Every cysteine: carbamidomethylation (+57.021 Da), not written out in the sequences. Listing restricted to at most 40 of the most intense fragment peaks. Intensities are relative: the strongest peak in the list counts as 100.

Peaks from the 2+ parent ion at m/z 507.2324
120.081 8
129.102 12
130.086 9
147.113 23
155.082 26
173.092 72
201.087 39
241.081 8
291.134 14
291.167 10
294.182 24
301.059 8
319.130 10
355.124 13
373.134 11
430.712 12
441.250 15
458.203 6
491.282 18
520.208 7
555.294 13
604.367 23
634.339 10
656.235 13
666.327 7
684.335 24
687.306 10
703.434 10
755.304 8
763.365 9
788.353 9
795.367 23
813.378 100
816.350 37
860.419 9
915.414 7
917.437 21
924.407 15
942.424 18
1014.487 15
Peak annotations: 147.113: y1, 294.182: y2, 441.250: y3, 555.294: y4, 684.335: y5, 813.378: y6, 942.424: y7, 201.087: b2, 129.102: y1-H2O, 130.086: y1-NH3, 666.327: y5-H2O, 795.367: y6-H2O, 924.407: y7-H2O, 173.092: a2, 355.124: internal EEN-H2O, 373.134: internal EEN, 520.208: internal EENF, 120.081: immonium F
Interpretation: AEEENFFK, probability 0.99
Molecular formula: C46H64N10O16
Calculated mass: 1012.4502 Da
Precursor error: +0.1 ppm
Matched intensity: 59%
Cleavages seen: 7 of 7
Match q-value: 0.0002
Neutral mass: 1012.450 Da

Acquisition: The study covers Spodoptera frugiperda and Trichoplusia ni. Proteogenomic resource study building genome assemblies and gene predictions for the insect cell lines Sf21 (Spodoptera frugiperda) and High Five (Trichoplusia ni). Deep proteomes of each cell line were acquired to validate predicted genes; there is no experimental treatment. Experimental condition: strain: High Five; material: cells; extract: tryptic peptides, high pH reversed-phase prefractionated; method: MaxQuant Andromeda peak list, HCD FTMS. The sample was digested using trypsin. Note that fragments of known charge are reported as if singly charged.